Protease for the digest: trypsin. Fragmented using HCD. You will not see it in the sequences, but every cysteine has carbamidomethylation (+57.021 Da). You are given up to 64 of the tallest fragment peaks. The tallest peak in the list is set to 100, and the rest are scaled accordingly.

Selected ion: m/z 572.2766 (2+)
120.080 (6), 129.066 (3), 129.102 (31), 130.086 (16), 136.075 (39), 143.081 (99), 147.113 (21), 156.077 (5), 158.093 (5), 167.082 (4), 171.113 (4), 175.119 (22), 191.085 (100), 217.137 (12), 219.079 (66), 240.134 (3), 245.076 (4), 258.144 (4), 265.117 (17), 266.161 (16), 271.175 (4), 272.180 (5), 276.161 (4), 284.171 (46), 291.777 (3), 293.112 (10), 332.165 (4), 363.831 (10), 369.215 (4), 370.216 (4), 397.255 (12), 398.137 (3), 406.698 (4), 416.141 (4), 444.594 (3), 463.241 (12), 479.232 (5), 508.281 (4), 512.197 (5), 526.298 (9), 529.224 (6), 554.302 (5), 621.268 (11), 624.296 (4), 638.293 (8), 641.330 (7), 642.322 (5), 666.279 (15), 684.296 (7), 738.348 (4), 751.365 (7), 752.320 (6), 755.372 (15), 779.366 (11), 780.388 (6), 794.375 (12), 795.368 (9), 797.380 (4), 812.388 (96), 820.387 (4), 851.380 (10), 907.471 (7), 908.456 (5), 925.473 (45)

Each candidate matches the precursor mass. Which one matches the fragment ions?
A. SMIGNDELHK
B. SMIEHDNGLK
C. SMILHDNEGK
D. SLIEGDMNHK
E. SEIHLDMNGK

Choice A, SMIGNDELHK.

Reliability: 99%
Annotation: {"y1": 147.113, "y2": 284.171, "y3": 397.255, "y4": 526.298, "y5": 641.330, "y6": 755.372, "y7": 812.388, "y7++": 406.698, "y8": 925.473, "y8++": 463.241, "b2": 219.079, "b3": 332.165, "y1-H2O": 129.102, "y1-NH3": 130.086, "y2-H2O": 266.161, "y5-NH3": 624.296, "y6-NH3": 738.348, "y7-H2O": 794.375, "y7-NH3": 795.368, "a2": 191.085, "IG internal": 171.113, "DE internal": 245.076, "GNDE internal": 416.141}